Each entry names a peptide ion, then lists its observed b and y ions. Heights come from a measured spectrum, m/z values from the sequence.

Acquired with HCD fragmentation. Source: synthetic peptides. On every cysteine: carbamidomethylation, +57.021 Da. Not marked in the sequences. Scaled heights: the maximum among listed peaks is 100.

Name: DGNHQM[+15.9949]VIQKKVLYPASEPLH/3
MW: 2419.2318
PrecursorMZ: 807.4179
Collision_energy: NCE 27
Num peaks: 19
156.077 100 y1
269.161 8 y2
366.214 41 y3
424.158 7 b4
520.235 5 b9 2+
627.348 8 y11 2+
648.330 35 b11 2+
697.864 33 b12 2+
750.378 82 y7
754.406 39 b13 2+
755.425 11 y13 2+
835.938 75 b14 2+
884.464 6 b15 2+
911.404 15 b8
913.441 29 y8
1026.526 20 y9
1028.020 30 b18 2+
1125.594 28 y10
1133.089 35 b20 2+

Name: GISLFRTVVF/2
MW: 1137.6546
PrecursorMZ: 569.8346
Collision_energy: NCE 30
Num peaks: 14
166.086 69 y1
171.113 31 b2
258.145 17 b3
265.155 36 y2
388.227 2 b7 2+
437.761 3 b8 2+
621.372 13 y5
674.398 6 b6
768.440 52 y6
775.446 14 b7
874.515 65 b8
881.524 20 y7
968.556 100 y8
973.583 47 b9

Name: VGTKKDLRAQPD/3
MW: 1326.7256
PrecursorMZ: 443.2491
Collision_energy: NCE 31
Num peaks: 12
157.097 3 b2
231.098 50 y2
315.184 1 b6 2+
449.777 3 b8 2+
485.296 4 b9 2+
549.325 100 b10 2+
586.325 5 y10 2+
614.836 34 y11 2+
629.362 4 b6
699.378 3 y6
814.405 3 y7
942.500 3 y8

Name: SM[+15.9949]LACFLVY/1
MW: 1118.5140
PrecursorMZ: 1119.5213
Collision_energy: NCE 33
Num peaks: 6
235.075 71 b2
348.159 100 b3
419.196 75 b4
579.227 22 b5
726.295 32 b6
839.379 25 b7